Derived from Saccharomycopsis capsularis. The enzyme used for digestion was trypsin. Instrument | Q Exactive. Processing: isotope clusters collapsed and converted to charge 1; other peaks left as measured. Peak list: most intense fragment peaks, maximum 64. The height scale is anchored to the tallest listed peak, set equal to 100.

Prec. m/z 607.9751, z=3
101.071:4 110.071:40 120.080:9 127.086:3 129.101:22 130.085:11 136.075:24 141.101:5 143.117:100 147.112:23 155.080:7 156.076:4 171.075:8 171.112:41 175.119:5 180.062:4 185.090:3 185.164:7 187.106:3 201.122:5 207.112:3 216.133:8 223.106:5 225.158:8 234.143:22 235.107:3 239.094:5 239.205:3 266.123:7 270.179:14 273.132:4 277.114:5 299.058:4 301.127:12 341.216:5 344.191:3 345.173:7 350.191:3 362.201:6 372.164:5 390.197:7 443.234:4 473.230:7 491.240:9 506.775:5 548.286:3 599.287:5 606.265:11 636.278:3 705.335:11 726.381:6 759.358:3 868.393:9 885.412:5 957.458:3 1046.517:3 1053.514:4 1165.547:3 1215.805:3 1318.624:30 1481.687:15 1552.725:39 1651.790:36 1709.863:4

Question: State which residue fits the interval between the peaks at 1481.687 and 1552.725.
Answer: The two peaks differ by 71.038; this matches alanine (A), residue mass 71.037.

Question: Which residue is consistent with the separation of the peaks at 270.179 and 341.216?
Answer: The observed gap, 71.037, agrees with the residue mass of alanine (A), 71.037.

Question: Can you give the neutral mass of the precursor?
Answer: (m/z − 1.00728) × 3 = 1820.903 Da.

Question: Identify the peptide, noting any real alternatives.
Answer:
* GLVAYHQK(+57.02)YVDEQSK - probable

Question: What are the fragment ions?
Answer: 147.11 [y1]; 234.14 [y2]; 362.20 [y3]; 491.24 [y4]; 606.27 [y5]; 705.34 [y6]; 868.39 [y7]; 1053.51 [y8]; 1318.62 [y10]; 1481.69 [y11]; 1552.73 [y12]; 1651.79 [y13]; 171.11 [b2]; 270.18 [b3]; 341.22 [b4]; 129.10 [y1-H2O]; 130.09 [y1-NH3]; 216.13 [y2-H2O]; 344.19 [y3-H2O]; 345.17 [y3-NH3]; 473.23 [y4-H2O]; 143.12 [a2]; 207.11 [internal AY-CO]; 235.11 [internal AY]; 266.12 [internal HQ]; 273.13 [internal YH-CO]; 301.13 [internal YH]; 372.16 [internal AYH]; 101.07 [imm. Q]; 110.07 [imm. H]; 136.08 [imm. Y]

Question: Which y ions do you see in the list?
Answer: y1, y2, y3, y4, y5, y6, y7, y8, y10, y11, y12 and y13.